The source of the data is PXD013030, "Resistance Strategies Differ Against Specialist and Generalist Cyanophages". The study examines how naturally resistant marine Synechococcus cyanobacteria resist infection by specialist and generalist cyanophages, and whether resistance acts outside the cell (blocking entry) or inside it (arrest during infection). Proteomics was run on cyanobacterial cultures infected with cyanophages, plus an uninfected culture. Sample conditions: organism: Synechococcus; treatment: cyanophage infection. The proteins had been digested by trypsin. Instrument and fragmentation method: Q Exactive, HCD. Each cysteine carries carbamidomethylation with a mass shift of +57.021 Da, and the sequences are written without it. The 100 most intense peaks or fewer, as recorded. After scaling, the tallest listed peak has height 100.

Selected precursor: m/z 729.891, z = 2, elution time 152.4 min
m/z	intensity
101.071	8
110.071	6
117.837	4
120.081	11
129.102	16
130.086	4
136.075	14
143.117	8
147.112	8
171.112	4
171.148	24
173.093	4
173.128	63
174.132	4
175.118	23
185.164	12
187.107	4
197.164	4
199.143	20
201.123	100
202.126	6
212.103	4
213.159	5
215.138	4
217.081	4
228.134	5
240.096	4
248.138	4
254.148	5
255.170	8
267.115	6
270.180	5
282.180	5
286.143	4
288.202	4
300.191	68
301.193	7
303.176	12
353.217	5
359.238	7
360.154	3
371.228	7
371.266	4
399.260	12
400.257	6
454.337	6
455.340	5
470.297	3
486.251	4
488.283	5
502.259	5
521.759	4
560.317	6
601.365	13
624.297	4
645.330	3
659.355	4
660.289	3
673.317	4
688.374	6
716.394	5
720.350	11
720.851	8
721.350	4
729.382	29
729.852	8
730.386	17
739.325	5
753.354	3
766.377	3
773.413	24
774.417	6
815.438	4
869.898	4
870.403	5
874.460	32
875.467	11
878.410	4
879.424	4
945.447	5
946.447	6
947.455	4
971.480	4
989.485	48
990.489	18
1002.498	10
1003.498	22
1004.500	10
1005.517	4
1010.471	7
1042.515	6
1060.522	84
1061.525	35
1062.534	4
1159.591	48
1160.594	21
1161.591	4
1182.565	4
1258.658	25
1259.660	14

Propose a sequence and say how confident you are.
1) TVVVADTGDLEAIR 99%

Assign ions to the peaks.
ion	m/z
int VA-CO	143.117
int VA	171.112
int VV-CO	171.148
a2	173.128
a2+i	174.132
y1	175.118
int VV	199.143
b2	201.123
b2+i	202.126
int DT	217.081
int VVA	270.180
b3-H2O	282.180
y2	288.202
b3	300.191
b3+i	301.193
y3	359.238
a4	371.266
b4	399.260
b5	470.297
y4	488.283
y10-H2O(2+)	521.759
y5	601.365
y6	716.394
y7	773.413
y7+i	774.417
y8	874.460
y8+i	875.467
y9-H2O	971.480
y9	989.485
y9+i	990.489
y10-H2O	1042.515
y10	1060.522
y10+i	1061.525
y10+2i	1062.534
y11	1159.591
y11+i	1160.594
y11+2i	1161.591
y12	1258.658
y12+i	1259.660

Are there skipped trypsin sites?
There are none.